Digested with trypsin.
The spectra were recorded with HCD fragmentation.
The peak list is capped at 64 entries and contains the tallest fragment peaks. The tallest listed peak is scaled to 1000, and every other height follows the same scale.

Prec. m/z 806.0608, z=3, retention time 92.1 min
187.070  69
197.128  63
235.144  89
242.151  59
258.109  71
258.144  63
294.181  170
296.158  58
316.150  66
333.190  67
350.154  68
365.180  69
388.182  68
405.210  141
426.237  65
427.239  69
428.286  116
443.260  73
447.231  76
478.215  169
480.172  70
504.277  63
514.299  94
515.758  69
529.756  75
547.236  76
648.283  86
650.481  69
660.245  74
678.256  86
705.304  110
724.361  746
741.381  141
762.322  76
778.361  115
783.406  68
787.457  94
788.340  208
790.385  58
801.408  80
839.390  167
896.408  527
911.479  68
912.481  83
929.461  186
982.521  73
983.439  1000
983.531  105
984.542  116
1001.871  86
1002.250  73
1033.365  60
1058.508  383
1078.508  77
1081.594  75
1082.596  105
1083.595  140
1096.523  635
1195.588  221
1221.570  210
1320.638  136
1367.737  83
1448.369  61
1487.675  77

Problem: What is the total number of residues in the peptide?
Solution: The peptide has 22 residues.

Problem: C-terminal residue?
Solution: Arginine, i.e. R.

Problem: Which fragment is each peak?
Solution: 405.210 [y3 +TER], 504.277 [y4 +V], 724.361 [y6 +GY], 839.390 [y7 +D], 896.408 [y8 +G], 983.439 [y9 +S], 1096.523 [y10 +I], 1195.588 [y11 +V], 443.260 [b4], 514.299 [b5 +A], 801.408 [b8 +TGE], 929.461 [b9 +Q], 1058.508 [b10 +E], 529.756 [b10 2+], 1221.570 [b11 +Y], 1320.638 [b12 +V], 388.182 [y3-NH3], 1078.508 [y10-H2O], 426.237 [b4-NH3], 187.070 [GE internal], 258.109 [EQ internal], 258.144 [ISG internal]

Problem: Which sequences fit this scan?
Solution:
1. KNTVATGEQEYVISGDGYVTER (99%)

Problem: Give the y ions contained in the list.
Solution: y3, y4, y6, y7, y8, y9, y10 and y11.

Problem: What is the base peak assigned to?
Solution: m/z 983.439 represents y9, namely the last 9 residues (SGDGYVTER), charge 1+.